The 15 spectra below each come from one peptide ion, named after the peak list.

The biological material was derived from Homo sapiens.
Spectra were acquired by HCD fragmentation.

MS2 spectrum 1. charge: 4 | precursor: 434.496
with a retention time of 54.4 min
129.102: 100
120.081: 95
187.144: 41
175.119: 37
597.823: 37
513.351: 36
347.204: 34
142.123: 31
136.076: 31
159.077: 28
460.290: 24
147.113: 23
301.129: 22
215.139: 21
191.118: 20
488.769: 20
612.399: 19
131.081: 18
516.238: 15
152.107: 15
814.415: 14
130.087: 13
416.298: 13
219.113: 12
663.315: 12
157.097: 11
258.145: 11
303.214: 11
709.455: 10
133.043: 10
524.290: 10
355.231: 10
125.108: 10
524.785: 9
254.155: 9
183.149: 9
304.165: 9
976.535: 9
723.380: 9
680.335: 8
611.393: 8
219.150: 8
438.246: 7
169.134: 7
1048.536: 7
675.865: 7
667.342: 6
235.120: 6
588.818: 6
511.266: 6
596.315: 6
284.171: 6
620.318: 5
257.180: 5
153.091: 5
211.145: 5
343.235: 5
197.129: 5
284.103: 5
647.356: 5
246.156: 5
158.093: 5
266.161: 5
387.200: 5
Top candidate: [Acetyl]-KLTGVFAPRPSTGPHK (98%)
Mods: acetylation on the N-terminus
Elemental formula: C79H127N23O21
Monoisotopic mass: 1733.9577 Da
Peak annotations:
120.081  immonium F
129.102  y1-H2O
130.087  y1-NH3
147.113  y1
191.118  y3++
258.145  int(TGV)
266.161  y2-H2O
284.171  y2
304.165  int(GVF)
438.246  y4
488.769  y9++
524.290  y10++
588.818  y11-H2O++
596.315  int(PRPSTG)
597.823  y11++
647.356  y12++
675.865  y13++
723.380  y7
976.535  y9

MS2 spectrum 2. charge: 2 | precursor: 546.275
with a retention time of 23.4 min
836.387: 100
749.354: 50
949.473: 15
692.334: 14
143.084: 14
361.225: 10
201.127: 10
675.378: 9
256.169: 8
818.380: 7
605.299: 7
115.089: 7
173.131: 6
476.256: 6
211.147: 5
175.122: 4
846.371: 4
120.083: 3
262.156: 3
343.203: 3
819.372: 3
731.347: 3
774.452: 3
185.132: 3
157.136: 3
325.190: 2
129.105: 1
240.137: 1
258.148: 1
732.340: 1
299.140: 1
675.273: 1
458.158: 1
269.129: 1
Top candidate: AALSGSEDVSR (99%)
Mods: none
Elemental formula: C43H74N14O19
Monoisotopic mass: 1090.5255 Da
Peak annotations:
115.089  a2
143.084  b2
157.136  int(AL-CO)
173.131  int(LS-CO)
175.122  y1
185.132  int(AL)
201.127  int(LS)
240.137  int(LSG-H2O)
256.169  b3
258.148  int(LSG)
262.156  y2
325.190  b4-H2O
343.203  b4
361.225  y3
476.256  y4
605.299  y5
692.334  y6
749.354  y7
818.380  y8-H2O
836.387  y8
949.473  y9

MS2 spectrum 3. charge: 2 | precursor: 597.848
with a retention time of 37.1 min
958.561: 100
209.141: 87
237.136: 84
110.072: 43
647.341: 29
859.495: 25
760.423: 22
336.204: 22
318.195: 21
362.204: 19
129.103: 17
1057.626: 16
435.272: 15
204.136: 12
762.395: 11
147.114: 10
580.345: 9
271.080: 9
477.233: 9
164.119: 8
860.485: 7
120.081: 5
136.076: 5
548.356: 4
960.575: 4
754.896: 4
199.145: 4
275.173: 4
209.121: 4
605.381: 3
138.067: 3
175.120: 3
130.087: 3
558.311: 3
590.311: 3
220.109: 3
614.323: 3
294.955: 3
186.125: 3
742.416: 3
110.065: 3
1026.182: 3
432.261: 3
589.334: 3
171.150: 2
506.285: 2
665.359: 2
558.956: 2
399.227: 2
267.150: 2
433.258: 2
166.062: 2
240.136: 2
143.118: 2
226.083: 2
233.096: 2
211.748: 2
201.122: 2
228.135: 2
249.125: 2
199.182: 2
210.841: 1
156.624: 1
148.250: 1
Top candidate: HVVVIGLDSAGK (99%)
Mods: none
Elemental formula: C53H91N15O16
Monoisotopic mass: 1193.6768 Da
Peak annotations:
110.072  immonium H
129.103  y1-H2O
130.087  y1-NH3
147.114  y1
171.150  int(VV-CO)
186.125  y2-H2O
199.145  int(VV)
204.136  y2
209.141  a2
237.136  b2
275.173  y3
318.195  b3-H2O
336.204  b3
362.204  y4
399.227  int(IGLD)
435.272  b4
477.233  y5
548.356  b5
589.334  precursor-NH3++
590.311  y6
605.381  b6
647.341  y7
742.416  y8-H2O
760.423  y8
859.495  y9
958.561  y10
1057.626  y11

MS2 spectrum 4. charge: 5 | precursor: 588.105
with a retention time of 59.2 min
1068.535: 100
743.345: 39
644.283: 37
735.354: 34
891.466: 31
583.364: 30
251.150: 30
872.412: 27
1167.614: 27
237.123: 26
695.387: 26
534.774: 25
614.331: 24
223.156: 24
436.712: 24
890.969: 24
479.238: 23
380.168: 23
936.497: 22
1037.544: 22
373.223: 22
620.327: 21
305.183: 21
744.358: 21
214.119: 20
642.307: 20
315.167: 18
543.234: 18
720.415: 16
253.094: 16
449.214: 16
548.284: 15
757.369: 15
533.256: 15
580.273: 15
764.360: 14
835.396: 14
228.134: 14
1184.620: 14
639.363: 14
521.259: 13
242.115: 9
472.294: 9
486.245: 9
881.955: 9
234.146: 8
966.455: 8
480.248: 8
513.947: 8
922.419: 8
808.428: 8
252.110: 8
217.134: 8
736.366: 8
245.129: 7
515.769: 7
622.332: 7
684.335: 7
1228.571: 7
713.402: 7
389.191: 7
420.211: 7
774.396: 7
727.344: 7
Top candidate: SLNVTYGGHQVPGSPFKVPVHDVTDASK (90%)
Mods: none
Elemental formula: C131H202N36O41
Monoisotopic mass: 2935.4828 Da
Peak annotations:
234.146  y2
242.115  int(PGS)
252.110  int(GGH)
305.183  y3
315.167  b3
373.223  int(PFK)
380.168  int(GGHQ)
420.211  y4
436.712  y8++
449.214  int(PVHD)
472.294  int(PFKV)
486.245  y9++
513.947  y14+++
521.259  y5
534.774  y10++
548.284  int(PVHDV)
614.331  int(PGSPFK)
620.327  y6
872.412  y8
881.955  y17-H2O++
890.969  y17++
891.466  y17++ isotope
1068.535  y10
1167.614  y11

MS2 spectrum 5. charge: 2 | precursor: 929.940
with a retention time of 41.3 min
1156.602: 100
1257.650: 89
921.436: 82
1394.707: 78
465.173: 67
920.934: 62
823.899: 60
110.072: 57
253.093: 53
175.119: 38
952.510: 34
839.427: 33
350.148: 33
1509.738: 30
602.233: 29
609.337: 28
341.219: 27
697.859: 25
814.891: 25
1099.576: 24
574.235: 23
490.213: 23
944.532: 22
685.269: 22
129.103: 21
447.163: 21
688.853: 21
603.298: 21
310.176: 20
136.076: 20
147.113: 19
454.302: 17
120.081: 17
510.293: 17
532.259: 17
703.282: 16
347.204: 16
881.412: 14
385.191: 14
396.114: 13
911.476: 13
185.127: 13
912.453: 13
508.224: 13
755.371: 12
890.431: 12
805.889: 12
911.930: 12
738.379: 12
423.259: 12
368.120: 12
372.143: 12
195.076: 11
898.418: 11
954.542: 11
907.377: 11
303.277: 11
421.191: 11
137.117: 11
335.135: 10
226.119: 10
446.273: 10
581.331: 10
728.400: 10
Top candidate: PDHDHTGFLTEYVATR (99%)
Mods: none
Elemental formula: C82H119N23O27
Monoisotopic mass: 1857.8646 Da
Peak annotations:
110.072  immonium H
120.081  immonium F
136.076  immonium Y
175.119  y1
195.076  b2-H2O
253.093  int(DH)
347.204  y3
350.148  b3
368.120  int(DHD)
446.273  y4
447.163  b4-H2O
465.173  b4
574.235  a5
602.233  b5
609.337  y5
685.269  b6-H2O
688.853  y12-H2O++
697.859  y12++
703.282  b6
738.379  y6
755.371  y13++
814.891  y14-H2O++
823.899  y14++
839.427  y7
881.412  y15++
907.377  b8
920.934  precursor-H2O++
921.436  precursor-NH3++
952.510  y8
1099.576  y9
1156.602  y10
1257.650  y11
1394.707  y12
1509.738  y13

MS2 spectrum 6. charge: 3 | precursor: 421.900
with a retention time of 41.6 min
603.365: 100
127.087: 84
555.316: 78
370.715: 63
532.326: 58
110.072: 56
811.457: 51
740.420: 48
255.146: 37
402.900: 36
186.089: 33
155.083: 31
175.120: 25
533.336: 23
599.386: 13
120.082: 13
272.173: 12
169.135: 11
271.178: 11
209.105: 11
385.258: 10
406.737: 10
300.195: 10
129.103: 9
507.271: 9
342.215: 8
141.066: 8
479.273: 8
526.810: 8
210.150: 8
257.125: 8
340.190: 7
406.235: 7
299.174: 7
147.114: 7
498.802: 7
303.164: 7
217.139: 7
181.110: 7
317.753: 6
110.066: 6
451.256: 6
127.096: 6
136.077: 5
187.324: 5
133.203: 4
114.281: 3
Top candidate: GPGGALAHAFLPR (90%)
Mods: none
Elemental formula: C58H90N18O14
Monoisotopic mass: 1262.6884 Da
Peak annotations:
110.072  immonium H
120.082  immonium F
127.087  a2
155.083  b2
175.120  y1
181.110  int(AH-CO)
186.089  int(GGA)
209.105  int(AH)
255.146  y2-NH3
272.173  y2
299.174  int(GGAL)
370.715  y6++
385.258  y3
402.900  y12+++
406.235  y7++
526.810  y10++
532.326  y4
555.316  y11++
603.365  y5
740.420  y6
811.457  y7

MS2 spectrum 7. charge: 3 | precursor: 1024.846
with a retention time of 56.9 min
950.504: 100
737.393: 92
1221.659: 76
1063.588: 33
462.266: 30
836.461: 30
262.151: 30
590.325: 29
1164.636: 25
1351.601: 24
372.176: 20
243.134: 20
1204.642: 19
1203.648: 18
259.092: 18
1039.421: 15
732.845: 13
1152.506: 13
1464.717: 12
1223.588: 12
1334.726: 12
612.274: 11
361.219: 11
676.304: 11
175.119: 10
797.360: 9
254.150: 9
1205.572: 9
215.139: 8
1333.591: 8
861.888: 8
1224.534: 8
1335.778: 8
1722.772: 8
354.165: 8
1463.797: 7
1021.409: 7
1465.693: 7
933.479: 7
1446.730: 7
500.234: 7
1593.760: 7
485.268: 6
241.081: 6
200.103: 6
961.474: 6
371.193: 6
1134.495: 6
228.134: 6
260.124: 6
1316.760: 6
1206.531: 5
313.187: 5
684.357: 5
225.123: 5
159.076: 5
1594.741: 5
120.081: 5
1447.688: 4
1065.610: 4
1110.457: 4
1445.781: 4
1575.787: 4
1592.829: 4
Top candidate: GTFC[Carbamidomethyl]SLDIC[Carbamidomethyl]LAQLEELGTLNVFQTVSR selected as M+1 (90%)
Mods: carbamidomethylation on C4 and carbamidomethylation on C9
Elemental formula: C133H215N35O44S2
Monoisotopic mass: 3070.5104 Da
Peak annotations:
120.081  immonium F
159.076  b2
175.119  y1
200.103  int(AQ)
215.139  int(TL)
225.123  int(LE-H2O)
228.134  int(LN)
241.081  int(EE-H2O)
243.134  int(LE)
259.092  int(EE)
262.151  y2
313.187  int(LAQ)
354.165  int(LEE-H2O)
361.219  y3
371.193  int(QLE)
372.176  int(LEE)
462.266  y4
500.234  int(QLEE)
590.325  y5
737.393  y6
836.461  y7
933.479  y8-NH3
950.504  y8
1063.588  y9
1164.636  y10
1203.648  y11-H2O
1204.642  y11-H2O isotope
1221.659  y11
1445.781  y13-H2O
1575.787  y14-NH3
1592.829  y14

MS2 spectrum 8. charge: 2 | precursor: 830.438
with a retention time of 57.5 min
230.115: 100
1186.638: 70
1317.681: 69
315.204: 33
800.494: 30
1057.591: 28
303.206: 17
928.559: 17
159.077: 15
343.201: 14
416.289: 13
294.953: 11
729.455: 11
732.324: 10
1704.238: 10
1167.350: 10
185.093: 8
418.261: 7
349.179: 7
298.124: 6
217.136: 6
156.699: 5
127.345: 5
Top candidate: TGAIMEEQAAELLGVK (99%)
Mods: none
Elemental formula: C71H122N18O25S
Monoisotopic mass: 1658.8549 Da
Peak annotations:
159.077  b2
230.115  b3
303.206  y3
315.204  a4
343.201  b4
416.289  y4
729.455  y7
732.324  b7
800.494  y8
928.559  y9
1057.591  y10
1186.638  y11
1317.681  y12

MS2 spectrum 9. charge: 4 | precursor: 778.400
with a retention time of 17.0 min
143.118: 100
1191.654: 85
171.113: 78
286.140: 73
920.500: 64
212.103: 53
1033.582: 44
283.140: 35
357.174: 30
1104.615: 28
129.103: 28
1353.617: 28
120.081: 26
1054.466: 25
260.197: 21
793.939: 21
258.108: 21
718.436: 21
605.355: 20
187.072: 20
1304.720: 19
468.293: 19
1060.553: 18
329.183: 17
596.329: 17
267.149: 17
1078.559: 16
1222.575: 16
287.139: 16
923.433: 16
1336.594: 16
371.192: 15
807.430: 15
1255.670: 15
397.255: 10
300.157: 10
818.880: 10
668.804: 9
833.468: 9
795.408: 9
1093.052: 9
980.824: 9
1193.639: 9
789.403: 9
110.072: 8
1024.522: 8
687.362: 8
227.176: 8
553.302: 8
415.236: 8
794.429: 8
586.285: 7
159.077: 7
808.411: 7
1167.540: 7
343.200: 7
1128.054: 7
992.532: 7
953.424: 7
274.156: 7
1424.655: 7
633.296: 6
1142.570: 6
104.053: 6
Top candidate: VADALTNAVAHVDDMPNALSALSDLHAHKL selected as M+1 (85%)
Mods: none
Elemental formula: C134H217N39O44S
Monoisotopic mass: 3108.5662 Da
Peak annotations:
104.053  immonium M
110.072  immonium H
143.118  a2
159.077  int(SA)
171.113  b2
187.072  int(AD)
212.103  int(PN)
258.108  int(ADA)
260.197  y2
283.140  int(PNA)
286.140  b3
300.157  int(DAL)
329.183  a4
343.200  int(ALSA)
357.174  b4
371.192  int(ADAL)
397.255  y3
468.293  y4
553.302  b6-H2O
596.329  y11++
605.355  y5
718.436  y6
793.939  y15++
833.468  y7
920.500  y8
1033.582  y9
1104.615  y10
1128.054  y21++
1191.654  y11
1304.720  y12

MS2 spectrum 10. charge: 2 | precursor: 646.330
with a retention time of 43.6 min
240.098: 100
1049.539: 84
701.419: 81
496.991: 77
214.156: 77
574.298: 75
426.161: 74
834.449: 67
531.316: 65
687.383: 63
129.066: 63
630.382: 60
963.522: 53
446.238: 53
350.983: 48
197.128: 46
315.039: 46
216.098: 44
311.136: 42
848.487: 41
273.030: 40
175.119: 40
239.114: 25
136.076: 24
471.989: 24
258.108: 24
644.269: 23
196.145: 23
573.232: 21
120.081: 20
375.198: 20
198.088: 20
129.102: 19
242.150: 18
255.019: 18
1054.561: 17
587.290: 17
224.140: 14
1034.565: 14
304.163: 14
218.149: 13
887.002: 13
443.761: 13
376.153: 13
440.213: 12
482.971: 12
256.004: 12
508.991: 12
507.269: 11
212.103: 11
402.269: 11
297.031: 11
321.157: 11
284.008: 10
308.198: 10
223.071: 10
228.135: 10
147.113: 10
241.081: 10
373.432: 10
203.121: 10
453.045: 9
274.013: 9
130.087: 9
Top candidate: QISQFLQAAER selected as M+1 (85%) / QISQ[Deamidated]FLQAAER (5%)
A deamidated peptide is hard to tell from a heavier isotope of the unmodified one.
Mods: none
Elemental formula: C56H91N17O18
Monoisotopic mass: 1289.6728 Da
Peak annotations (best match):
120.081  immonium F
175.119  y1
214.156  a2
224.140  b2-H2O
242.150  b2
304.163  y2
375.198  y3
440.213  b4-NH3
446.238  y4
574.298  y5
587.290  b5-NH3
687.383  y6
834.449  y7
1049.539  y9
Further peaks fit a co-eluting peptide: EQADFAVEALAK/2 at m/z 646.33, with y1 147.113, y2 218.149, b2 258.108, y4 402.269, y5 531.316, y6 630.382, y7 701.419, y8 848.487, y9 963.522

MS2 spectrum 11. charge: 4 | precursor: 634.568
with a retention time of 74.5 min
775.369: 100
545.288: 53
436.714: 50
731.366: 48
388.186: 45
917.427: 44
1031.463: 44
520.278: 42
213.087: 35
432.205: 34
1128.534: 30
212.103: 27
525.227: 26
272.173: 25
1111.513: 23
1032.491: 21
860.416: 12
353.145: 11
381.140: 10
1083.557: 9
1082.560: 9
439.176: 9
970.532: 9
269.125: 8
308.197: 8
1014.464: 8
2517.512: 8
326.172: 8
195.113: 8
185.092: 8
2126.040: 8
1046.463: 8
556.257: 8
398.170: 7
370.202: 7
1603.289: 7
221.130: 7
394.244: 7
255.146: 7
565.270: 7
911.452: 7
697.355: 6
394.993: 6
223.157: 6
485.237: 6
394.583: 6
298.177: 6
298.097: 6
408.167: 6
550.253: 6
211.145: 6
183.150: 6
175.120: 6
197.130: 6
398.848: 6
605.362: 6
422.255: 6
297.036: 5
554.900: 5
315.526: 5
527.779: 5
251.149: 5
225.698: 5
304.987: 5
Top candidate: HIHC[Carbamidomethyl]LNPPLPDIPNGEWLC[Carbamidomethyl]PR (99%)
Mods: carbamidomethylation on C4 and carbamidomethylation on C19
Elemental formula: C113H171N33O30S2
Monoisotopic mass: 2534.2311 Da
Peak annotations:
175.120  y1
183.150  int(PL-CO)
185.092  int(PD-CO)
195.113  int(PP)
211.145  int(PL)
212.103  int(NP)
213.087  int(PD)
223.157  a2
251.149  b2
255.146  y2-NH3
269.125  int(PNG)
272.173  y2
298.097  int(HC[Carbamidomethyl])
308.197  int(PPL)
326.172  int(LPD)
370.202  b3-H2O
388.186  b6++
398.170  int(PNGE)
432.205  y3
436.714  b7++
485.237  b8++
520.278  int(PPLPD)
525.227  int(HC[Carbamidomethyl]LN)
545.288  y4
556.257  y9-NH3++
731.366  y5
775.369  b6
860.416  y6
917.427  y7
1014.464  y8-NH3
1031.463  y8
1082.560  b9
1083.557  b9 isotope
1111.513  y9-NH3
1128.534  y9

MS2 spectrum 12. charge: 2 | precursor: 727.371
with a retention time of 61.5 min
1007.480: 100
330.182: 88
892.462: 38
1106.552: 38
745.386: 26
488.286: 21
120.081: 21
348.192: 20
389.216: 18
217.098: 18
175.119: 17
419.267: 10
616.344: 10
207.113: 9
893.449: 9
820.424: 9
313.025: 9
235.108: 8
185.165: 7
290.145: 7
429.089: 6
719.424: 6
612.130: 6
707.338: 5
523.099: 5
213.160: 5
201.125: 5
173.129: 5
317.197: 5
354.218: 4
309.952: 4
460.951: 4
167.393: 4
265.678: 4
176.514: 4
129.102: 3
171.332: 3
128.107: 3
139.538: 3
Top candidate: FSLVDFEQVVDR (99%)
Mods: none
Elemental formula: C66H100N16O21
Monoisotopic mass: 1452.7249 Da
Peak annotations:
120.081  immonium F
173.129  int(SL-CO)
175.119  y1
185.165  int(LV-CO)
201.125  int(SL)
207.113  a2
213.160  int(LV)
217.098  b2-H2O
235.108  b2
290.145  y2
330.182  b3-H2O
348.192  b3
389.216  y3
488.286  y4
616.344  y5
745.386  y6
892.462  y7
1007.480  y8
1106.552  y9

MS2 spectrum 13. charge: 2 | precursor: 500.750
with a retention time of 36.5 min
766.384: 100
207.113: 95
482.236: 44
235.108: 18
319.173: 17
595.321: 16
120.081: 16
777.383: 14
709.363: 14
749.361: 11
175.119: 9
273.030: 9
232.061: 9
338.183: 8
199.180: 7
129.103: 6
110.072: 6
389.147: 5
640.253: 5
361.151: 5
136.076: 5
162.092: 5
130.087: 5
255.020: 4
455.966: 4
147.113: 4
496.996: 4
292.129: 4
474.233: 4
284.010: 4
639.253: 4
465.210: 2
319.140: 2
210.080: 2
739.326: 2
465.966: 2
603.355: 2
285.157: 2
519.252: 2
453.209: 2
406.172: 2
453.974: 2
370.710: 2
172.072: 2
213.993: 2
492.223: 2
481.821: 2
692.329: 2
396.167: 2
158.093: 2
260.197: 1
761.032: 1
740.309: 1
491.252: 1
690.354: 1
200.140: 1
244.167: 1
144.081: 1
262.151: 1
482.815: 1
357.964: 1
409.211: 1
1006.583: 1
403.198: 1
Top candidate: AYGNLYGSR (90%)
Mods: none
Elemental formula: C44H65N13O14
Monoisotopic mass: 999.4774 Da
Peak annotations:
136.076  immonium Y
158.093  y1-NH3
172.072  int(GN)
175.119  y1
207.113  a2
235.108  b2
262.151  y2
285.157  int(GNL)
292.129  b3
319.173  y3
389.147  b4-NH3
406.172  b4
465.210  y4-NH3
482.236  y4
519.252  b5
595.321  y5
709.363  y6
749.361  y7-NH3
766.384  y7

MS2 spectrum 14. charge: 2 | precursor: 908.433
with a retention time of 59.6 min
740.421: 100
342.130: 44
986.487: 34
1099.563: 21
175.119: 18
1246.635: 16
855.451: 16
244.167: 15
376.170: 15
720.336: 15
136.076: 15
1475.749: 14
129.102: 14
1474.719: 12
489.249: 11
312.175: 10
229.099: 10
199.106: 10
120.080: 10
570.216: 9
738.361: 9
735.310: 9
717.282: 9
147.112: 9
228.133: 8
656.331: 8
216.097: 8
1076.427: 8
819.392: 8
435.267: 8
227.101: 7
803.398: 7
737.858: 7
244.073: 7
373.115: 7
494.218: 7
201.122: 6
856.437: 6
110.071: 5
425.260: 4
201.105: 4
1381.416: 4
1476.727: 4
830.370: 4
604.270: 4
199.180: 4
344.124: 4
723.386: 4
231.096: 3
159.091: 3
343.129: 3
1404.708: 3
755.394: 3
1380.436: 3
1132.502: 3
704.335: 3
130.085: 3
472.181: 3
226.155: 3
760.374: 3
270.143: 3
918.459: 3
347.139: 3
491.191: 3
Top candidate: PEDPMFLMDPFAIHR (99%)
Mods: none
Elemental formula: C83H122N20O22S2
Monoisotopic mass: 1814.8484 Da
Peak annotations:
110.071  immonium H
120.080  immonium F
175.119  y1
199.106  a2
201.105  int(PM-CO)
227.101  b2
229.099  int(PM)
312.175  y2
342.130  b3
344.124  int(DPM)
425.260  y3
489.249  int(PMFL)
491.191  int(DPMF)
570.216  b5
717.282  b6
723.386  y6-NH3
735.310  int(PMFLMD)
737.858  y12++
738.361  y12++ isotope
740.421  y6
830.370  b7
855.451  y7
986.487  y8
1076.427  b9
1099.563  y9
1246.635  y10
1474.719  y12

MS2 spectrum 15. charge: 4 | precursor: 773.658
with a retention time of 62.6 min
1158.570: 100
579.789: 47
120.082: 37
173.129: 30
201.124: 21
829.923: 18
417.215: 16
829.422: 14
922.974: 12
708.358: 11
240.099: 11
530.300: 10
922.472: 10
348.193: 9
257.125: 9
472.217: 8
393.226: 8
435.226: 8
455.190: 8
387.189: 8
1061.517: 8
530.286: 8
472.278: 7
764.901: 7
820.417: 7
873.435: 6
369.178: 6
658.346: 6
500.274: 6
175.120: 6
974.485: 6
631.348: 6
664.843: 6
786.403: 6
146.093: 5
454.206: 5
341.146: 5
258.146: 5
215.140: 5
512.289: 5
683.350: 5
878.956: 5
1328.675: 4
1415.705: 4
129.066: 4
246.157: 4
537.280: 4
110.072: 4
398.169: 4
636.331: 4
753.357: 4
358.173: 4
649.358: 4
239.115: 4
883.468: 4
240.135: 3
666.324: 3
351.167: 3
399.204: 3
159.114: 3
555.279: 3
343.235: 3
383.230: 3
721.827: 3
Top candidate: [Acetyl]-C[Carbamidomethyl]LRSLFSITKSVELSGLPSTSQQHFAR (99%)
Mods: acetylation on the N-terminus and carbamidomethylation on C1
Elemental formula: C135H219N39O42S
Monoisotopic mass: 3090.5921 Da
Peak annotations:
110.072  immonium H
120.082  immonium F
173.129  int(SL-CO)
175.120  y1
201.124  int(SL)
215.140  int(IT)
240.135  int(LSG-H2O)
246.157  y2
257.125  int(QQ)
258.146  int(LSG)
343.235  int(ITK)
348.193  int(SLF)
387.189  int(ELSG)
393.226  y3
435.226  int(SLFS)
530.286  y4
579.789  y10++
636.331  y11++
658.346  y5
664.843  y12++
708.358  y13++
764.901  y14++
786.403  y6
820.417  y15-H2O++
829.422  y15++
829.923  y15++ isotope
873.435  y7
878.956  y16++
922.472  y17++
922.974  y17++ isotope
974.485  y8
1061.517  y9
1158.570  y10
1328.675  y12
1415.705  y13